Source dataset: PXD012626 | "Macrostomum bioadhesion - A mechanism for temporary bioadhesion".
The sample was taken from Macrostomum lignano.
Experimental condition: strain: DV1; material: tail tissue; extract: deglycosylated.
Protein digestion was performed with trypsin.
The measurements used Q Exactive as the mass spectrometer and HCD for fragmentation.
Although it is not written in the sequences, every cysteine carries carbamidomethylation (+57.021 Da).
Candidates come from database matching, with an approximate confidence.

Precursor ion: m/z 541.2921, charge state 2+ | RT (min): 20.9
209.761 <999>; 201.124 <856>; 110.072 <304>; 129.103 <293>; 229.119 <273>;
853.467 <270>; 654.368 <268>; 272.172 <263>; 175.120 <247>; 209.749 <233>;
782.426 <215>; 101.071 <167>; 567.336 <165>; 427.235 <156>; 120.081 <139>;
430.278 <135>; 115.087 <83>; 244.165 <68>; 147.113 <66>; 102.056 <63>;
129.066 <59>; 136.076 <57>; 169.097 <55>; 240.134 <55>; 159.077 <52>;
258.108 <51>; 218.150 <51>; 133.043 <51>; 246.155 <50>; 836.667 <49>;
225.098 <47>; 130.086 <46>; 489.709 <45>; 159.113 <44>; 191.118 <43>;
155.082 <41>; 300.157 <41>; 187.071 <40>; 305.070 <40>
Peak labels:
mz,ion
175.12,y1 +R
246.16,y2 +A
430.28,y4 +AI
567.34,y5 +H
654.37,y6 +S
782.43,y7 +Q
853.47,y8 +A
427.24,y8++
229.12,b2 +DI
300.16,b3 +A
201.12,a2
225.10,int SH
101.07,Imm-Q
110.07,Imm-H
Peptide call: DIAQSHAIAR [high]
Chemical formula: C45H76N16O15
Calculated mass: 1080.5676 Da
Precursor error: +1.9 ppm
Backbone bonds with an ion: 7 of 9
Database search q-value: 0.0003
Observed mass: 1080.570 Da